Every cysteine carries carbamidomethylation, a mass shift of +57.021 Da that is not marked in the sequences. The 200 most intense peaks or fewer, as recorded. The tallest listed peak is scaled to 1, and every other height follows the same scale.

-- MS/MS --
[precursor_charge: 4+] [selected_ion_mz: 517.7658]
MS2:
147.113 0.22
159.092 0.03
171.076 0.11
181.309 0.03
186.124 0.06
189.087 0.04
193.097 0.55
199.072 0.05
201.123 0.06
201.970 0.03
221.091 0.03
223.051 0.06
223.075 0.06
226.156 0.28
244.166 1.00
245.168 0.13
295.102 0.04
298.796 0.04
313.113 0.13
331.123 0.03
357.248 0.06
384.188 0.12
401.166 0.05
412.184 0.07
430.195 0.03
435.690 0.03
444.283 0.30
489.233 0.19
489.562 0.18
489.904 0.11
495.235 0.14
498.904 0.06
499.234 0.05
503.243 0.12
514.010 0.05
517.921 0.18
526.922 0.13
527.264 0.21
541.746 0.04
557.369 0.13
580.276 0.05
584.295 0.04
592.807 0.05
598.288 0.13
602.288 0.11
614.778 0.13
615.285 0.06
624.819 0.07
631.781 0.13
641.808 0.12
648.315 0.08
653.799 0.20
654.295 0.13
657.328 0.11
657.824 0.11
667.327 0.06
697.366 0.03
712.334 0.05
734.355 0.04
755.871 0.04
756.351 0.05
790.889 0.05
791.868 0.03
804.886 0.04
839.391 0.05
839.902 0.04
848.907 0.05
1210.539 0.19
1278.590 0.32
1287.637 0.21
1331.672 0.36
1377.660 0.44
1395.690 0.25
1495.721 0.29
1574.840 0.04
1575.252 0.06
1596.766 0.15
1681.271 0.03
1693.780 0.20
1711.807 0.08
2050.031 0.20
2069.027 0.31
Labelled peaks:
- y1 +K, 147.113
- y2 +P, 244.166
- y3 +L, 357.248
- y4 +S, 444.283
- y5 +I, 557.369
- b3 +ESN, 331.123
- b4 +V, 430.195
- b11++, 614.778
- b13++ +PW, 756.351
- b15 +IS, 1711.807
- y2-H2O, 226.156
- b2-H2O, 199.072
- b3-H2O, 313.113
- b4-H2O, 412.184
- b11-H2O, 1210.539
- b15-H2O, 1693.780
- a2, 189.087
- Imm-W, 159.092
- y2 13C, 245.168
- b11++ 13C, 615.285
Proposed sequence: ESNVFVIGSEKPWISLPK plus a calcium ion in place of two protons (+37.947 Da), site not determined
P(correct): 0.40
Competing matches: other (0.60)
Observed mass: 2067.034 Da

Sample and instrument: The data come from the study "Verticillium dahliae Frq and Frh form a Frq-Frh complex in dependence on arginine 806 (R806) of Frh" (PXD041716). The sample originates from Verticillium dahliae JR2. Conditions of this sample: strain: JR2; material: mycelium; medium: simulated xylem medium; time: 2 days; extract: GFP pull-down eluate. Digestion: trypsin. Instrument = Q Exactive HF. Fragments with a clear isotope pattern were recalculated as singly charged ions.